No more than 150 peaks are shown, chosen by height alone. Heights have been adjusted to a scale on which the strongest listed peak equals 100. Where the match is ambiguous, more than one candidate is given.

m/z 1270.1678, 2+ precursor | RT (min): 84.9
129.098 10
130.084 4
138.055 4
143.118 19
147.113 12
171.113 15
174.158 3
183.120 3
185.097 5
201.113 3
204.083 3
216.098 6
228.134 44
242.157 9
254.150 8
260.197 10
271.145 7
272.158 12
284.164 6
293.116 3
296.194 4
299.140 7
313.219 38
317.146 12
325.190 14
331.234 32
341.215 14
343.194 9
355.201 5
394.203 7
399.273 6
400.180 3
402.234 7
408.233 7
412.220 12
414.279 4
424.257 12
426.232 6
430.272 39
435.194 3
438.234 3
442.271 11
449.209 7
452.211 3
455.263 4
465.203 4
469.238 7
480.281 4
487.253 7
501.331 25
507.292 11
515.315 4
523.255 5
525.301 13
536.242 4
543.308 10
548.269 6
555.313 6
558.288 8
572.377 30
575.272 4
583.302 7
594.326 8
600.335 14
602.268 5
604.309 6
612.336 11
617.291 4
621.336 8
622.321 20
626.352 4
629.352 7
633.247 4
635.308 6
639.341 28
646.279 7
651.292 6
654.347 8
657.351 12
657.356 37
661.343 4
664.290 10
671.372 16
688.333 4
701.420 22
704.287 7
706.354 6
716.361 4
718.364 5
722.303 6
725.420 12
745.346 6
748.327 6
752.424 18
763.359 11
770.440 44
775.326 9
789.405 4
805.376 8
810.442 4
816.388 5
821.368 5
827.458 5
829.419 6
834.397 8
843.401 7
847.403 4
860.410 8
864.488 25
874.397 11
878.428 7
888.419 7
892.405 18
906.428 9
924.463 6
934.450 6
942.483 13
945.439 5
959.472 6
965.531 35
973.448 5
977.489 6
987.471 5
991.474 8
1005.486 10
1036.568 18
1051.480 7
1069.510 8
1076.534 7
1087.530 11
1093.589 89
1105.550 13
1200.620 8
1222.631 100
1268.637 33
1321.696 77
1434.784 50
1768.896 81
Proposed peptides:
* VAGITTNIGDYLVEGATYEAAVALK [0.99]
Modified residues: none
Formula: C114H183N27O38
Monoisotopic mass: 2538.3217 Da
Bond coverage: 21 of 24
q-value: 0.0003
Order not fixed by the main ion series: V1-A2, A20-V22
Fragment ions:
- y1-NH3, 130.084
- a2, 143.118
- y1, 147.113
- b2, 171.113
- internal-TN, 216.098
- b3, 228.134
- y2, 260.197
- internal-TTN, 317.146
- y3, 331.234
- b4, 341.215
- internal-AGIT, 343.194
- internal-NIGD, 400.180
- b5-H2O, 424.257
- b5, 442.271
- a6, 515.315
- b6-H2O, 525.301
- b6, 543.308
- y6, 572.377
- b7-H2O, 639.341
- b7, 657.356
- y7, 701.420
- b8-H2O, 752.424
- b8, 770.440
- b9-NH3, 810.442
- b9, 827.458
- y8, 864.488
- b10, 942.483
- y9, 965.531
- y10, 1036.568
- y11, 1093.589
- b11, 1105.550
- b12-H2O, 1200.620
- y12, 1222.631
- y13, 1321.696
- y14, 1434.784

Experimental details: Enzyme used for proteolysis: trypsin.